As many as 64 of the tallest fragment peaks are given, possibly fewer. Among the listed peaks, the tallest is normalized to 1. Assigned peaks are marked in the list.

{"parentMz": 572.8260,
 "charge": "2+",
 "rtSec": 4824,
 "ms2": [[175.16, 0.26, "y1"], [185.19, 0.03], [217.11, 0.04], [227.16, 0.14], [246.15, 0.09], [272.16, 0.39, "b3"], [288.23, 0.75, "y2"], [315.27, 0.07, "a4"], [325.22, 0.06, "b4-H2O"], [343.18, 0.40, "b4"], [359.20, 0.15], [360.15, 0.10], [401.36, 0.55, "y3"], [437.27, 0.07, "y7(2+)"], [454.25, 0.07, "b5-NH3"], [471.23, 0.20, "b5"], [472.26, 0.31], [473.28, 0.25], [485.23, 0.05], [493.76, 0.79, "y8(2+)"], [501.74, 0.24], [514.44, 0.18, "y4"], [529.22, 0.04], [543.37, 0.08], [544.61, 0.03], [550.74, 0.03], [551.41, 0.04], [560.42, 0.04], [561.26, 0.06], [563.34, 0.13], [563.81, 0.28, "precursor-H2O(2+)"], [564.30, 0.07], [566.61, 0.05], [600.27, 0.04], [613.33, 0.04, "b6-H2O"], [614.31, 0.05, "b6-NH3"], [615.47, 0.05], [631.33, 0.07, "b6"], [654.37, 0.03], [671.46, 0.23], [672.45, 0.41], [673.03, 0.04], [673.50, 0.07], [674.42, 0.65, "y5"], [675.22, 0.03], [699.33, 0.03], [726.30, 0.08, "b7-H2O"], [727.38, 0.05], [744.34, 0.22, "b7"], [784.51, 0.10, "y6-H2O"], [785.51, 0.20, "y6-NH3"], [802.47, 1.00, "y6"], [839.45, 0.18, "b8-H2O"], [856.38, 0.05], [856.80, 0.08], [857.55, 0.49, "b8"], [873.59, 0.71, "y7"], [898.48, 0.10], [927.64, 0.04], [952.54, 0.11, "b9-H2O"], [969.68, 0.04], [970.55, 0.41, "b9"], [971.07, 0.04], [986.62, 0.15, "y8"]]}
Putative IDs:
- SALAQC(+57.02)LLIR | 99%
Mods: carbamidomethylation on C6
Elemental formula: C49H89N15O14S
Theoretical neutral mass: 1143.6434 Da
Precursor mass error: -5.2 ppm
Explained intensity: 72%
Backbone bonds with an ion: 8 of 9
Protein match: Coatomer subunit gamma (AB1Y20_008390, A0AB34IQC3)
Protein positions: 253-262
Measured neutral mass: 1143.637 Da
Order not shown by the fragments: S1-A2

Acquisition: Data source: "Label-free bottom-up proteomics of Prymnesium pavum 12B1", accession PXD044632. The sample is from Prymnesium parvum. Sample details: strain: 12B1; material: lyophilized cell pellet; extract: tryptic peptides (urea/SDS lysate). The peptides come from proteins digested with trypsin. These are CID spectra acquired on Orbitrap Fusion. Fragment tolerance: 0.5 m/z.